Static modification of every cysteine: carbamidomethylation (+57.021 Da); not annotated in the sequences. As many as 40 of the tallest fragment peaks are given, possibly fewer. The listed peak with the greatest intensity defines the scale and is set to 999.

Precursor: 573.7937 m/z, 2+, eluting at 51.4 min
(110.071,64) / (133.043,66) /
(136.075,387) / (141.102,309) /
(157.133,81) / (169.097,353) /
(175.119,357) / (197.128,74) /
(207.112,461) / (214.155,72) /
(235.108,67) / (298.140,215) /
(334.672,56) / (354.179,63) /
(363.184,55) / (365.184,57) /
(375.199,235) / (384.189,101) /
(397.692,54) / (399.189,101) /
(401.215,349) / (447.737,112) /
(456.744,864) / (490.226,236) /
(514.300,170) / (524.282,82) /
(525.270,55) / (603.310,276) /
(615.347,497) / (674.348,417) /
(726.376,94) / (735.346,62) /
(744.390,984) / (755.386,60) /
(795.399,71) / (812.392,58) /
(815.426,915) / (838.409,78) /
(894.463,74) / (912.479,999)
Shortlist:
1. AYPAETLPER (prob. 0.99)
Modified residues: none | Formula: C51H79N13O17 | Calculated monoisotopic mass: 1145.5717 Da | Precursor mass error: +1.0 ppm | Matched intensity: 77% | Bonds covered: 7 of 9 | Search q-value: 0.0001 | Protein's organism: Mycobacterium tuberculosis
Fragment assignments: y1 = 175.119; y3 = 401.215; y4 = 514.300; y5 = 615.347; y6 = 744.390; y7 = 815.426; y8 = 912.479; y8²⁺ = 456.744; b2 = 235.108; y3-NH3 = 384.189; y6-H2O = 726.376; y8-H2O = 894.463; y8-H2O²⁺ = 447.737; a2 = 207.112; internal PA-CO = 141.102; internal PA = 169.097; internal PAE = 298.140; internal PAET = 399.189; imm. Y = 136.075
Probable second peptide in the scan: QAVTAAGSGCAAAIDAER, charge 3, m/z 573.61; its peaks: y3 = 375.199; y4 = 490.226; y5 = 603.310; y6 = 674.348

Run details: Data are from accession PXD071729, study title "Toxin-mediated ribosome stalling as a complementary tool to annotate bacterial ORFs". Species of origin: Mycobacterium tuberculosis H37Rv. Proteolysis: trypsin. Spectra from Orbitrap Eclipse.